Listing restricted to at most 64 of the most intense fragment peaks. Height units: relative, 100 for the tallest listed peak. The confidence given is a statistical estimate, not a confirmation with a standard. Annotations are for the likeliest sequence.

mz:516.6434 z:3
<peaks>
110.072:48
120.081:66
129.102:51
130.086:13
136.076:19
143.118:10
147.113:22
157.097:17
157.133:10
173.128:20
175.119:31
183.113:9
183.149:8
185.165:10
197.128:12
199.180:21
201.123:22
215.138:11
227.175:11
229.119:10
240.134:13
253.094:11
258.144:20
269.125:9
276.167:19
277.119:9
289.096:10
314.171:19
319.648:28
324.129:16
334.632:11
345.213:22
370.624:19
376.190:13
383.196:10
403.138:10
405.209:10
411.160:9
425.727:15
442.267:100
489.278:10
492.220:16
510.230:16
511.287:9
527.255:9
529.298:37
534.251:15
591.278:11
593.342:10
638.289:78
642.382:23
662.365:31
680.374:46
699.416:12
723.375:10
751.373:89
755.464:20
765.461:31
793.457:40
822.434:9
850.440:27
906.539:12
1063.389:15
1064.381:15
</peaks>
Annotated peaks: y4 442.27 | y1-H2O 129.10 | b6 680.37 | b7 793.46 | y5 529.30 | a7 765.46 | b6-H2O 662.37 | y6 642.38 | y1 147.11 | y3 345.21 | y7 755.46 | y1-NH3 130.09 | b8 906.54 | b5 593.34 | b2-NH3 269.13 | y5-H2O 511.29
Plausible peptides: {"ERPPLSILLSPPTK": 0.99}
Error: +0.1 ppm
Matched intensity: 34%
Measured neutral mass: 1546.908 Da
Residues whose order the peaks leave open: E1-L5, P12-T13

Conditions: Species listed for the study: Spodoptera frugiperda and Trichoplusia ni. Conditions of this sample: strain: Sf21; material: cells; extract: tryptic peptides, high pH reversed-phase prefractionated; method: MaxQuant Andromeda peak list, HCD FTMS. The proteins had been digested by trypsin. The software merged each recognised isotope cluster into one peak at charge 1.